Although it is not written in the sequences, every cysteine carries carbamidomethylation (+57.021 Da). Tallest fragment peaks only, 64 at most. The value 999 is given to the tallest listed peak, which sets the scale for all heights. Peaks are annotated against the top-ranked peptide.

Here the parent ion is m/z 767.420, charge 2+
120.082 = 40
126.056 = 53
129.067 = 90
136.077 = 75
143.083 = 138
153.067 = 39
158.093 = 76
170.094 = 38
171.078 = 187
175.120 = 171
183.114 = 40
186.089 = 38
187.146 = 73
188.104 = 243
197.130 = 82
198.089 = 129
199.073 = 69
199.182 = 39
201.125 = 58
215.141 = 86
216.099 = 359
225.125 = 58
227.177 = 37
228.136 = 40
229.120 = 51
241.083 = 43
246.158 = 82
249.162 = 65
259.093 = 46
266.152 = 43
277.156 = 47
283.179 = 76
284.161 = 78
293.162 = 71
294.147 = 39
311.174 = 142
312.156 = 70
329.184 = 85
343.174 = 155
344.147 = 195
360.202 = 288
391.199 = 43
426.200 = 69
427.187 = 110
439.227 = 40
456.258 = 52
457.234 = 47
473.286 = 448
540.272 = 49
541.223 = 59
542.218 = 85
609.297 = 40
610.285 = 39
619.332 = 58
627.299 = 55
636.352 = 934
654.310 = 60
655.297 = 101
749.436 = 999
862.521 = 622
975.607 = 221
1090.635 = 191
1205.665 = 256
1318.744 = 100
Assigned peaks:
y1+ 175.120
y2+ 246.158
y3+ 360.202
y4+ 473.286
y5+ 636.352
y6+ 749.436
y7+ 862.521
y8+ 975.607
y9+ 1090.635
y10+ 1205.665
y11+ 1318.744
b2+ 216.099
b3+ 329.184
y1-NH3+ 158.093
y3-NH3+ 343.174
y4-NH3+ 456.258
b2-H2O+ 198.089
b2-NH3+ 199.073
b3-H2O+ 311.174
b3-NH3+ 312.156
b4-H2O+ 426.200
b4-NH3+ 427.187
b5-NH3+ 542.218
b6-H2O+ 654.310
b6-NH3+ 655.297
a2+ 188.104
int(NA) 186.089
int(TL-CO) 187.146
int(TL-H2O) 197.130
int(LL-CO) 199.182
int(LD-CO) 201.125
int(TL) 215.141
int(LL) 227.177
int(IN) 228.136
int(LD) 229.120
int(LY-CO) 249.162
int(LY) 277.156
int(LDD) 344.147
int(YIN) 391.199
int(LDDL) 457.234
Imm-Y 136.077
Best candidate: NTLDDLLLYINAR (confidence 99%)
Mods: none
Cleavages seen: 11 of 12
Observed mass: 1532.825 Da
Order taken from the database: N1-T2

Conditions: Sample from Homo sapiens. Fragmentation | HCD.